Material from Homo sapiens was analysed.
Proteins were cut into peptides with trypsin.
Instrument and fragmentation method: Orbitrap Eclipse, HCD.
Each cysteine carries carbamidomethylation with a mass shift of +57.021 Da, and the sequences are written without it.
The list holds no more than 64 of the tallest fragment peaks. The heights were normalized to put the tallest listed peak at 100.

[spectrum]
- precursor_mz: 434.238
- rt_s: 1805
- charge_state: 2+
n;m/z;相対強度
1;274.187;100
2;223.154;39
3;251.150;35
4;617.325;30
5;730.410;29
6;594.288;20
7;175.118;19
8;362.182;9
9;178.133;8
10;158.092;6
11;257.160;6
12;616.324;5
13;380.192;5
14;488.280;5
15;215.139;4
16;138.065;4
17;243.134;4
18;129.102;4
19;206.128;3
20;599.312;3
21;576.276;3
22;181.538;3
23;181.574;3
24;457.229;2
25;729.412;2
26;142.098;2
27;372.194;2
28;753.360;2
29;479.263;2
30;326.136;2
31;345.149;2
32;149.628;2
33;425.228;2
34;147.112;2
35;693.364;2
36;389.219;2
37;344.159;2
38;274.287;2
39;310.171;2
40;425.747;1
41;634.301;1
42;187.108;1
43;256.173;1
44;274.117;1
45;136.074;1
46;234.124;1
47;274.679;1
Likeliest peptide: HIDLDVR
Estimated confidence: probable
Explained intensity: 78%
Source protein: Ubiquitin carboxyl-terminal hydrolase 6 (USP6, P35125)
Residues: 143-149
Taxon: Homo sapiens
What each peak is: 158.092 = y1-NH3+, 175.118 = y1+, 223.154 = a2+, 251.150 = b2+, 257.160 = y2-NH3+, 274.187 = y2+, 389.219 = y3+, 425.228 = p-H2O++, 457.229 = internal IDLD, 479.263 = b4+, 576.276 = b5-H2O+, 594.288 = b5+, 599.312 = y5-H2O+, 617.325 = y5+, 693.364 = b6+, 730.410 = y6+